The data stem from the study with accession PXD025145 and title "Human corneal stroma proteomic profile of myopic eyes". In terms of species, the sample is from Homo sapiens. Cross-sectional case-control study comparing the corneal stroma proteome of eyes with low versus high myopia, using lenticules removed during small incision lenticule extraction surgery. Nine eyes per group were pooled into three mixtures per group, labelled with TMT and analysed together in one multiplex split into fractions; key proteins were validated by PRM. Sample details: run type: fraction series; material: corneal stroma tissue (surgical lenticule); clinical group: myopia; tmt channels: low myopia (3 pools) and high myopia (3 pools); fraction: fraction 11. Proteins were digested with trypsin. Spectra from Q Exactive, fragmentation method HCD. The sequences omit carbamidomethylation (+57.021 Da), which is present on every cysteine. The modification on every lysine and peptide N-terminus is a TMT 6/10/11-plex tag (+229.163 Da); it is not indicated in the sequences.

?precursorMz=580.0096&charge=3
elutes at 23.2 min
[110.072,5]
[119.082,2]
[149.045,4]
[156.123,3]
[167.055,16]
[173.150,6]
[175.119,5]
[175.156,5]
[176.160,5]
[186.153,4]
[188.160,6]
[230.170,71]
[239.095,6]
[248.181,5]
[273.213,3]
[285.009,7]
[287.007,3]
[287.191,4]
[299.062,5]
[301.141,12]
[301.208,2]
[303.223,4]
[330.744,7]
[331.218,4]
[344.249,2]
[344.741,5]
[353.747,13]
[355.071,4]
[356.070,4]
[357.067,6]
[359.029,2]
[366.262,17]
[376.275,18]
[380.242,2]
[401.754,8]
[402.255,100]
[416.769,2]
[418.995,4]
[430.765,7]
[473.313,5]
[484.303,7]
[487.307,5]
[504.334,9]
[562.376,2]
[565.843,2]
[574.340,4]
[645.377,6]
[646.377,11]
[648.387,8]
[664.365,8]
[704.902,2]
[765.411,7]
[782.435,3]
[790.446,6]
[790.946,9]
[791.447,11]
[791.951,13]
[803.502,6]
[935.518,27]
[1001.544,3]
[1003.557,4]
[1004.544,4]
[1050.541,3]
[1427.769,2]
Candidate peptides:
1) TKN[Deamidated]GITCQK	0.99
PTMs: deamidation on N3
Elemental formula: C66[13C]12H135N16[15N]3O22S
Calculated mass: 1737.0063 Da
Precursor mass error: +0.4 ppm
Backbone bonds with an ion: 8 of 8
Taxon: Homo sapiens
Measured neutral mass: 1737.007 Da
Residues whose order the peaks leave open: none
Annotation:
[110.072,5] n/a
[119.082,2] n/a
[149.045,4] n/a
[156.123,3] n/a
[167.055,16] n/a
[173.150,6] n/a
[175.119,5] n/a
[175.156,5] n/a
[176.160,5] n/a
[186.153,4] n/a
[188.160,6] n/a
[230.170,71] whole tag
[239.095,6] n/a
[248.181,5] n/a
[273.213,3] n/a
[285.009,7] n/a
[287.007,3] n/a
[287.191,4] n/a
[299.062,5] n/a
[301.141,12] n/a
[301.208,2] n/a
[303.223,4] a1
[330.744,7] n/a
[331.218,4] b1
[344.249,2] n/a
[344.741,5] b2++
[353.747,13] n/a
[355.071,4] n/a
[356.070,4] n/a
[357.067,6] n/a
[359.029,2] n/a
[366.262,17] n/a
[376.275,18] y1
[380.242,2] n/a
[401.754,8] n/a
[402.255,100] b3++
[416.769,2] n/a
[418.995,4] n/a
[430.765,7] b4++
[473.313,5] n/a
[484.303,7] n/a
[487.307,5] b5++
[504.334,9] y2
[562.376,2] n/a
[565.843,2] n/a
[574.340,4] n/a
[645.377,6] n/a
[646.377,11] n/a
[648.387,8] n/a
[664.365,8] y3
[704.902,2] n/a
[765.411,7] y4
[782.435,3] n/a
[790.446,6] n/a
[790.946,9] n/a
[791.447,11] n/a
[791.951,13] n/a
[803.502,6] b3
[935.518,27] y6
[1001.544,3] n/a
[1003.557,4] n/a
[1004.544,4] n/a
[1050.541,3] y7
[1427.769,2] n/a